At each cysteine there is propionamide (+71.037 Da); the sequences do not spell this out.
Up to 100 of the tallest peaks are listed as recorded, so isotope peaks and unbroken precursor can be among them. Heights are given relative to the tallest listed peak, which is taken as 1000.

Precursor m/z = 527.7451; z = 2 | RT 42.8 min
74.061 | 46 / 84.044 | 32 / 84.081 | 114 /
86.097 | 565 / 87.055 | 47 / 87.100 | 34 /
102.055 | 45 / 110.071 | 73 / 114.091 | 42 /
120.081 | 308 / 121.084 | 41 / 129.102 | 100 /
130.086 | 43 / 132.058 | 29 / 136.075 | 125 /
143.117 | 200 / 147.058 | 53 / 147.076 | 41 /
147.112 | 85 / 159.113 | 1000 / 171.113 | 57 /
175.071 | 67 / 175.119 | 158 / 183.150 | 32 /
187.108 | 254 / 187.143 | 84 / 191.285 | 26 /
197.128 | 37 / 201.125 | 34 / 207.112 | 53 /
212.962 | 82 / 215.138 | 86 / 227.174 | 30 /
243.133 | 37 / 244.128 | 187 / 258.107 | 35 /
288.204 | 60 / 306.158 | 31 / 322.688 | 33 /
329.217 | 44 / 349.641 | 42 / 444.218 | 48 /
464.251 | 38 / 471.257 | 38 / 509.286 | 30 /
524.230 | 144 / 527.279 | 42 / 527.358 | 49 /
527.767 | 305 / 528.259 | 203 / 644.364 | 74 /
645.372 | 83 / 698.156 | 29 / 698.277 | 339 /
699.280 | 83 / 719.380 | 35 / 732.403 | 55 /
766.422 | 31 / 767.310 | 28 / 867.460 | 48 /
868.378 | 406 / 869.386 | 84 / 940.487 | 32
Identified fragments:
L/I immonium	86.097
L/I immonium+i	87.100
int GI-CO	143.117
a2	159.113
int GI	171.113
y1	175.119
b2	187.108
b3	244.128
y2	306.158
y5^2	349.641
y4	524.230
y5	698.277
y5+i	699.280
y7	868.378
y7+i	869.386
Peptide call: SVGICSMMR [high, 99%]
Mass error: -1.2 ppm; Matched intensity: 53%; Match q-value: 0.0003; Neutral mass: 1053.476 Da

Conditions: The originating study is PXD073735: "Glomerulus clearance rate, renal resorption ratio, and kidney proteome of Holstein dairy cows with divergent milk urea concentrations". The sample was obtained from Bos taurus. The sample: strain: German Holstein; material: kidney cortex and medulla; medium: total mixed ration, 15% crude protein. Digestion of the proteins employed trypsin. The spectra were recorded on Q Exactive HF.